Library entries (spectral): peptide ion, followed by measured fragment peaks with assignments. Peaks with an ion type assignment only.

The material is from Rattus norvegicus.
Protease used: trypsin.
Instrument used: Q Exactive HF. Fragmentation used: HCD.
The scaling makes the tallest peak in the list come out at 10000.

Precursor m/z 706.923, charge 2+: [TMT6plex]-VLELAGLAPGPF
```text
120.08 1111 Imm-F
155.08 1946 internal PG
166.09 285 y1
230.17 1193 whole tag
252.13 432 internal PGP
263.14 10000 y2
301.24 244 a1
320.16 3213 y3
329.24 707 b1
417.21 6577 y4
442.32 563 b2
488.25 536 y5
571.37 1881 b3
684.45 1316 b4
755.49 1516 b5
812.51 4387 b6
897.60 999 a7
925.59 4019 b7
996.63 3284 b8
```
Probability correct: 99%